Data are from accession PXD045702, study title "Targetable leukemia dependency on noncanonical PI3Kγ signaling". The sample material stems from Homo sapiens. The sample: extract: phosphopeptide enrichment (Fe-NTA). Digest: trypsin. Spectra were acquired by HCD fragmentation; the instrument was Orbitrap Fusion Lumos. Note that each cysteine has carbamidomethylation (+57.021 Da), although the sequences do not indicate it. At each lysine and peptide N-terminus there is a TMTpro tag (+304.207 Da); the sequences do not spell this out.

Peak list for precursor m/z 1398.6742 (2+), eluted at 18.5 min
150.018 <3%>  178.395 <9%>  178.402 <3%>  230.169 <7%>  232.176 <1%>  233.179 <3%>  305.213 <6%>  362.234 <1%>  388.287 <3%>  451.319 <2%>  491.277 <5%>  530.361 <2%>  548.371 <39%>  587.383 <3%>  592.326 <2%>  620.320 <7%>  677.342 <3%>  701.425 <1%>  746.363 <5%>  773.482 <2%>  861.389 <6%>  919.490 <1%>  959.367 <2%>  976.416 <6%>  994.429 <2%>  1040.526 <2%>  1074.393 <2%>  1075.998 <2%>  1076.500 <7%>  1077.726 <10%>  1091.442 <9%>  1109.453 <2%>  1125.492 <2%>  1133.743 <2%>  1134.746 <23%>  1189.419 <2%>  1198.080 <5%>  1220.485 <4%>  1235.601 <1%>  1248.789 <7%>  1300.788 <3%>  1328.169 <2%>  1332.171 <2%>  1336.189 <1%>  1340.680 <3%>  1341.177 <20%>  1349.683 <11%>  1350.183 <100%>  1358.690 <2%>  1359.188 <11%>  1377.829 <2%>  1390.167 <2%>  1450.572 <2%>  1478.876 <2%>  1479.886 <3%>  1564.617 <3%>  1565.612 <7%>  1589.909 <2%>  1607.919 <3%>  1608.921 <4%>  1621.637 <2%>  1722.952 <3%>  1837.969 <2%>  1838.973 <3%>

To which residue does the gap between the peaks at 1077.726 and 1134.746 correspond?
Spacing 57.020 -> glycine (G), residue mass 57.021.

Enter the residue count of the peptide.
17 residues in total.

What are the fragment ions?
y1 +K 451.319; y2 +P 548.371; y4 +PK 1077.726; y5 +G 1134.746; y6 +N 1248.789; y7 +E 1377.829; y8 +T 1478.876; y9 +E 1607.919; y10 +D 1722.952; y11 +D 1837.969; y11^2+ 919.490; b1 +G 362.234; b2 +E 491.277; b3 +E 620.320; b4 +G 677.342; b6 +S(ph)D 959.367; b7 +D 1074.393; b8 +D 1189.419; y2-H2O 530.361; y9-H2O 1589.909; b5-H3PO4 746.363; b6-H3PO4 861.389; b7-H3PO4 976.416; b8-H3PO4 1091.442; b9-H3PO4 1220.485; b11-H3PO4 1450.572; b12-H3PO4 1564.617; b13-H3PO4 1621.637; b15-H3PO4^2+ 1075.998; a3 592.326; precursor-H3PO4^2+ 1349.683; precursor-NH3^2+ 1390.167; int(GPK) 587.383; int(NGPK) 701.425; whole tag 305.213; y8 isotope 1479.886; y9 isotope 1608.921; y11 isotope 1838.973

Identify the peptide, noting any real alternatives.
- GEEGS(ph)DDDETENGPKPK	almost certain

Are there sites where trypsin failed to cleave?
Count: 0.